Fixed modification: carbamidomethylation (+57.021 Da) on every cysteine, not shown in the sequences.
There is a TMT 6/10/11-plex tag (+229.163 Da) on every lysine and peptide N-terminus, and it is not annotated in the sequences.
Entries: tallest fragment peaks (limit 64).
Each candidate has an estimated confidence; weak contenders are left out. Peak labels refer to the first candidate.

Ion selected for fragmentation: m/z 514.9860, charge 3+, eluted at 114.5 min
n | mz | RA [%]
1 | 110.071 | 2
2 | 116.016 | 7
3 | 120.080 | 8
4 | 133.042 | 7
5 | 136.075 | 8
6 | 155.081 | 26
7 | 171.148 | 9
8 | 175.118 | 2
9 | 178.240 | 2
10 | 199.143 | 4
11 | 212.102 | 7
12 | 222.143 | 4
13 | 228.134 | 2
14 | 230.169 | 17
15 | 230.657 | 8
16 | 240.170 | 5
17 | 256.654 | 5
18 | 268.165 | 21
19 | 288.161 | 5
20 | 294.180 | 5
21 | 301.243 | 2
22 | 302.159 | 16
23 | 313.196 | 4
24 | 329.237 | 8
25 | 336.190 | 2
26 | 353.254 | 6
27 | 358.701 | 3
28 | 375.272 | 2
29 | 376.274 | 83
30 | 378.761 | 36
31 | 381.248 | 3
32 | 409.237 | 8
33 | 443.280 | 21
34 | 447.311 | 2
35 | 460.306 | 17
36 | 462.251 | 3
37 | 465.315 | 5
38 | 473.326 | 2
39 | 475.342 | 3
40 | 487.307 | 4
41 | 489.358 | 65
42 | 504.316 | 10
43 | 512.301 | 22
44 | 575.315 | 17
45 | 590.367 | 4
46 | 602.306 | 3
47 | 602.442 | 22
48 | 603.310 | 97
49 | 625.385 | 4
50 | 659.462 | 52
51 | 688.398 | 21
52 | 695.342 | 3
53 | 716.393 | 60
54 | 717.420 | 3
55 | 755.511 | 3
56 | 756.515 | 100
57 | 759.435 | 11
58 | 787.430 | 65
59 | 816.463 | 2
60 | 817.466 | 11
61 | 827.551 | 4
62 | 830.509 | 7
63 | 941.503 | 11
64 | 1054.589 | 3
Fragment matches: 756.52: y5; 603.31: b3; 376.27: y1; 787.43: b5; 489.36: y2; 716.39: b4; 659.46: y4; 378.76: y5++; 155.08: int. PG; 602.44: y3; 268.17: int. PGL; 688.40: a4; 443.28: b2; 575.32: a3; 230.17: tag ion; 759.44: a5; 941.50: b7; 329.24: b1; 133.04: imm. C(cam); 827.55: y6; 381.25: int. PGLI; 1054.59: b8; 301.24: a1
Candidates, best first:
1. VNCLAPGLIK, probability 0.99
Modifications: only the fixed ones
Theoretical neutral mass: 1541.9369 Da
Error: -0.5 ppm
Share of listed intensity explained: 76%
Cleavages seen: 9 of 9
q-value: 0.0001

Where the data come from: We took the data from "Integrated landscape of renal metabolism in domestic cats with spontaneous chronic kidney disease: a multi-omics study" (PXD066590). organism=Felis catus. The sample: material: kidney cortex. The protease here was trypsin. The instrument was Orbitrap Fusion Lumos.